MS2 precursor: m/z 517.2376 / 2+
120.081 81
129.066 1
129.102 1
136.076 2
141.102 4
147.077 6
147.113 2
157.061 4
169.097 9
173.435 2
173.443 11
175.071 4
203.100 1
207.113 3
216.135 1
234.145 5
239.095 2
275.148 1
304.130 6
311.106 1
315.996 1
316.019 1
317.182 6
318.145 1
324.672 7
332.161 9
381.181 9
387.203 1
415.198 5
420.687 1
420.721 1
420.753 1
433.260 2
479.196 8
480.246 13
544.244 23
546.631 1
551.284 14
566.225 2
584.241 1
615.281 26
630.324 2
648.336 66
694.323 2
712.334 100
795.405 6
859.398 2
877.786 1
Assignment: SSFPAYM(+15.99)SK
How sure: confident, 99%
Mods: oxidation on M7; Elemental formula: C46H68N10O15S; Theoretical neutral mass: 1032.4586 Da; Error: +1.9 ppm; Explained intensity: 89%; Bond coverage: 7 of 8; Protein's organism: Homo sapiens; Observed mass: 1032.461 Da; Residues whose order the peaks leave open: none
Marked peaks: imm F 120.081 | y1-H2O 129.102 | imm Y 136.076 | internal PA-CO 141.102 | a2 147.077 | y1 147.113 | b2-H2O 157.061 | internal PA 169.097 | b2 175.071 | y2-H2O 216.135 | y2 234.145 | b3-H2O 304.130 | internal YM(+15.99) 311.106 | y3-CH4SO 317.182 | internal SFP 332.161 | y3 381.181 | internal PAYM(+15.99) 479.196 | y4-CH4SO 480.246 | y4 544.244 | y5-CH4SO 551.284 | internal PAYM(+15.99)S 566.225 | y5 615.281 | y6-CH4SO 648.336 | y6-H2O 694.323 | y6 712.334 | y7-CH4SO 795.405 | y7 859.398

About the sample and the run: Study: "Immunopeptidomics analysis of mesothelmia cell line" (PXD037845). Sample from Homo sapiens. Digestion: none; peptides measured without protease treatment. The instrument used was Orbitrap Fusion.